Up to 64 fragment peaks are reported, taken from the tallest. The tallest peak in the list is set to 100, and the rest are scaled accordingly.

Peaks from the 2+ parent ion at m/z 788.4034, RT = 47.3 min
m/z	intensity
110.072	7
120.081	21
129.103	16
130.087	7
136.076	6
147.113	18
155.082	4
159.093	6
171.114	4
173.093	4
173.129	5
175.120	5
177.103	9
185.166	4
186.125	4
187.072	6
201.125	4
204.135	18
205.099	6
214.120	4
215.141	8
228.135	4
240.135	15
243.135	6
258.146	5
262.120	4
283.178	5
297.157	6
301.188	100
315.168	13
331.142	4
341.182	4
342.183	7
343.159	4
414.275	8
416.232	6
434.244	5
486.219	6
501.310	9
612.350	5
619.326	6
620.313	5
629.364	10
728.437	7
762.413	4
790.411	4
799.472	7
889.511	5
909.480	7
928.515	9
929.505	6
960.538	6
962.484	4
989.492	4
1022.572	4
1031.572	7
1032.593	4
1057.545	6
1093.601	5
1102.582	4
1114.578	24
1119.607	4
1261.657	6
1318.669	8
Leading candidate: GSLGFGEEAVQSLPGK
Match confidence: almost certain
Competing matches: -
PTMs: none | Elemental formula: C69H110N18O24 | Precursor error: -1.1 ppm | Intensity explained: 68% | Precursor neutral mass: 1574.792 Da | Order taken from the database: G1-L3, G6-E7
Peak assignments:
ion	m/z
y3+	301.188
y11+	1114.578
immonium F	120.081
y1+	147.113
y2+	204.135
y1-H2O+	129.103
b3-H2O+	240.135
b4+	315.168
y6+	629.364
y5+	501.310
y9+	928.515
internal-GF-CO	177.103
y4+	414.275
y13+	1318.669
y8+	799.472
y7+	728.437
y1-NH3+	130.087
internal-GF	205.099
b4-H2O+	297.157
internal-GE	187.072
y12+	1261.657
b3+	258.146
y3-H2O+	283.178
internal-SL-CO	173.129
internal-GFG	262.120
internal-SL	201.125
internal-PG	155.082
internal-LG	171.114
internal-VQ	228.135
y2-H2O+	186.125

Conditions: The protease here was trypsin. How were the ions fragmented? By HCD.